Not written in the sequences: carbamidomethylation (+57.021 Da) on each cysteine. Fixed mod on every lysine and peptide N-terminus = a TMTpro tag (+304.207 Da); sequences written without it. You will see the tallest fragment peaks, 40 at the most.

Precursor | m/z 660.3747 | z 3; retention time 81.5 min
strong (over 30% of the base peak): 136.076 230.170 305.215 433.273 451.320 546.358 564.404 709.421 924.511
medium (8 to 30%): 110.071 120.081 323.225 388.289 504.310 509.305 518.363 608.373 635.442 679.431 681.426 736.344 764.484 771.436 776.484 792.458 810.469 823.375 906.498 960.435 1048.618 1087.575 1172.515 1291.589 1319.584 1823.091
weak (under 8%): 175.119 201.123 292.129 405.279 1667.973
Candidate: QLYTNYQEALK
ID confidence: 0.99
Mods: only the fixed ones
Elemental formula: C78[13C]14H145N17[15N]4O26
Theoretical neutral mass: 1978.1021 Da
Error: +0.1 ppm
Explained intensity: 68%
Protein match: Ras association (RalGDS/AF-6) and pleckstrin homology domains 1 (Raph1, F2Z3U3)
Protein positions: 509-519
Order not shown by the fragments: none
Annotated peaks:
y1: 451.320
y2: 564.404
y3: 635.442
y4: 764.484
b1: 433.273
b2: 546.358
b3: 709.421
b4: 810.469
b5: 924.511
b6: 1087.575
b4-H2O: 792.458
b5-H2O: 906.498
a1: 405.279
a2: 518.363
a3: 681.426
int. YQ: 292.129
immonium Y: 136.076
whole tag: 305.215

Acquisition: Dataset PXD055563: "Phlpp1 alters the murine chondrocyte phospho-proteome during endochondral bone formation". Sample species: Mus musculus. Recorded for this sample: material: chondrocytes; extract: total protein (unenriched); fraction: 08. enzyme=trypsin. Mass spectrometer used: Orbitrap Fusion Lumos.